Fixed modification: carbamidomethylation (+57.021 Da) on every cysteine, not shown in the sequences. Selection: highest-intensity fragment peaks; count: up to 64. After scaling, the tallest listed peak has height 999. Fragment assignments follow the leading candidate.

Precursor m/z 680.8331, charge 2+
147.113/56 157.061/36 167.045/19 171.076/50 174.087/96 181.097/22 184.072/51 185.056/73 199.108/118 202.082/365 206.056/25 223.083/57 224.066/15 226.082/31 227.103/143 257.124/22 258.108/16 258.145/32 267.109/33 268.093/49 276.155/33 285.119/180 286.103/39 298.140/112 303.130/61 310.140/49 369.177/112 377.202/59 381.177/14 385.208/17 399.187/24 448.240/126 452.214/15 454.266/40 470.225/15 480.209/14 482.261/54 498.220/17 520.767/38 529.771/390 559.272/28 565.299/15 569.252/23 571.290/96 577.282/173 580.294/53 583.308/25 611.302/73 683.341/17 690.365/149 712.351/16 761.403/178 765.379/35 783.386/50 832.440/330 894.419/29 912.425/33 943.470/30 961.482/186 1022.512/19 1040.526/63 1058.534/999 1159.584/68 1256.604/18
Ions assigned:
y1+: 147.11
a2+: 174.09
int(TP-H2O): 181.10
b2-H2O+: 184.07
b2-NH3+: 185.06
int(TP): 199.11
b2+: 202.08
int(PE): 227.10
y2-H2O+: 258.15
y2+: 276.16
b3-H2O+: 285.12
b3-NH3+: 286.10
int(PEA): 298.14
b3+: 303.13
int(PEAA): 369.18
y3+: 377.20
int(EAAI): 385.21
int(TPEA): 399.19
y4+: 448.24
int(PEAAI): 482.26
y10-H2O++: 520.77
y10++: 529.77
y5-H2O+: 559.27
y11-H2O++: 571.29
y5+: 577.28
y11++: 580.29
int(PEAAIE): 611.30
y6+: 690.37
y7+: 761.40
y8+: 832.44
y9-H2O+: 943.47
y9+: 961.48
y10-H2O+: 1040.53
y10+: 1058.53
y11+: 1159.58
Proposed peptides:
1. NSTPEAAIEATEK 0.99
PTMs: none | Molecular formula: C56H93N15O24 | Precursor error: -0.1 ppm | Matched intensity: 85% | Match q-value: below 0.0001 | Protein: NADP-dependent alcohol dehydrogenase 3 (ADH3, Q24857) | Taxon: Entamoeba histolytica | Neutral mass: 1359.652 Da | Residues whose order the peaks leave open: N1-S2

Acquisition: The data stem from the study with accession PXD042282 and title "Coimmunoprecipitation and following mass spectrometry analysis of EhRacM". The biological source of the sample is Entamoeba histolytica HM-1:IMSS. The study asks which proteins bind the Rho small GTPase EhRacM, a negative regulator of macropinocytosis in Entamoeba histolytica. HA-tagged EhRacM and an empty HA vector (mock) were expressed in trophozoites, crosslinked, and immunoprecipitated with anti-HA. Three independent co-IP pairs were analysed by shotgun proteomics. Experimental condition: strain: HM-1:IMSS; material: trophozoites; genotype: HA-EhRacM overexpression; treatment: DSP crosslinking; medium: BIS medium; extract: anti-HA co-immunoprecipitation eluate. The enzyme used for digestion was trypsin. The mass spectrometer was Orbitrap Fusion Lumos.